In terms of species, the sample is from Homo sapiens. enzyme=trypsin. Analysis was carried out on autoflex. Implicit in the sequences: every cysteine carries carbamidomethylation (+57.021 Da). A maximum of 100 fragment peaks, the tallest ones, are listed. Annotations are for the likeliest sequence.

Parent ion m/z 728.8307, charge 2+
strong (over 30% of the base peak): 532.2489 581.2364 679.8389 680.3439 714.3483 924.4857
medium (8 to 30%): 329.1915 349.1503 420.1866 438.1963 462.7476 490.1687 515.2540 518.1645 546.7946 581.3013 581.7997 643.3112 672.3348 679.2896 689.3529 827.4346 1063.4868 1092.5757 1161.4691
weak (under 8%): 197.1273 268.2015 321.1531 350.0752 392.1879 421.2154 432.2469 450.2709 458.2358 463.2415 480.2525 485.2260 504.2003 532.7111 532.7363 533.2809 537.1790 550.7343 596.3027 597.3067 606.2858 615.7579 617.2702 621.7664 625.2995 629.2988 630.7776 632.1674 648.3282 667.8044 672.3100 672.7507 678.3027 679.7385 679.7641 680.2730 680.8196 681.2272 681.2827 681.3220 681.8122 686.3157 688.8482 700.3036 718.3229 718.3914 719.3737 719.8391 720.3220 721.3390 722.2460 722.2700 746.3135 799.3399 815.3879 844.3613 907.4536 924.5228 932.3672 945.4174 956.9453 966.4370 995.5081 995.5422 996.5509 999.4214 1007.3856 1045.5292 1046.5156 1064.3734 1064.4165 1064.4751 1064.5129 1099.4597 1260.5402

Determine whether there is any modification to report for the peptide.
Yes, this peptide carries phosphorylation on S8.

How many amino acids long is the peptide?
Number of residues: 15.

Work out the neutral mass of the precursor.
Neutral mass: 1455.647 Da; formula: (m/z − 1.00728) × 2.

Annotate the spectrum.
y4 = 458.2358, y6 +GN = 629.2988, y7 +G = 686.3157, y10 +PGS[Phospho] = 1007.3856, y10++ = 504.2003, y11 +G = 1064.4165, y11++ = 532.7111, y12 +P = 1161.4691, y12++ = 581.2364, y13 +V = 1260.5402, y13++ = 630.7776, y14++ +P = 679.2896, b2 +VP = 197.1273, b5 +VPG = 450.2709, b11 = 999.4214, y11-H3PO4 = 966.4370, y12-H3PO4 = 1063.4868, y12-H3PO4++ = 532.2489, y13-H2O++ = 621.7664, a3 = 268.2015, parent-H3PO4++ = 679.8389, parent-NH3++ = 720.3220, parent-H3PO4++ 13C = 680.3439

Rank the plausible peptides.
VPVPGPGS[Phospho]GGNGPER
Reliability: 98%

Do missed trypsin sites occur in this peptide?
Missed sites: 0.

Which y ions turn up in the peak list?
y4, y6, y7, y10, y11, y12, y13 and y14.